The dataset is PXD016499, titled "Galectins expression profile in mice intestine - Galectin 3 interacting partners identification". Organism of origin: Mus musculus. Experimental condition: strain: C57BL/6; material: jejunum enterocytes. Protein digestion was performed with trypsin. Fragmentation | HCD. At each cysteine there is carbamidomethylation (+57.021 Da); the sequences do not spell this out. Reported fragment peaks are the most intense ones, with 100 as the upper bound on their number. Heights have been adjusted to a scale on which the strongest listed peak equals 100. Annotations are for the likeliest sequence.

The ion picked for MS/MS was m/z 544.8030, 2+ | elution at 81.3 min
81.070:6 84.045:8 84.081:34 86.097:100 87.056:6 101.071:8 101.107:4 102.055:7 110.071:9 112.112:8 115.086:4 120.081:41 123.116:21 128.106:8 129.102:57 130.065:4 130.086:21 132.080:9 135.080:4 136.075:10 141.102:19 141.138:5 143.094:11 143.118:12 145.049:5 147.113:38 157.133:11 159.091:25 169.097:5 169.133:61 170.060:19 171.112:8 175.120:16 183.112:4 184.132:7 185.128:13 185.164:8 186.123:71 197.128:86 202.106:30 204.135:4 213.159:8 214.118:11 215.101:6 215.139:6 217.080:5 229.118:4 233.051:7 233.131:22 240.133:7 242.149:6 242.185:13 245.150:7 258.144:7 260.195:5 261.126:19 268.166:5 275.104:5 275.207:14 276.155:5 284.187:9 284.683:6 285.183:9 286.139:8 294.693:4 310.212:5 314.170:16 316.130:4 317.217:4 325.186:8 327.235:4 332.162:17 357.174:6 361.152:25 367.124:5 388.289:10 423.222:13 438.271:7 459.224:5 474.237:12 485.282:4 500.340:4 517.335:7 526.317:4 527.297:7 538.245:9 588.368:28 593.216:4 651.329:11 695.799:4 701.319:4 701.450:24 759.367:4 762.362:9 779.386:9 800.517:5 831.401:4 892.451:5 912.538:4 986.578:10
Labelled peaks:
mz,ion
147.113,y1
276.155,y2
423.222,y3
538.245,y4
651.329,y5
779.386,y6
197.128,b2
310.212,b3
438.271,b4
129.102,y1-H2O
130.086,y1-NH3
258.144,y2-H2O
762.362,y6-NH3
112.112,a1
169.133,a2
357.174,internal QLD
84.045,imm(E-H2O)
84.081,imm(K-NH3)
86.097,imm(L/I)
101.071,imm(Q)
101.107,imm(K)
102.055,imm(E)
120.081,imm(F)
What it could be:
#1 [+26.0157]-LGIQLDFEK (fairly high, 85%)
Calculated mass: 1087.5914 Da | Precursor error: +0.1 ppm | Share of listed intensity explained: 42% | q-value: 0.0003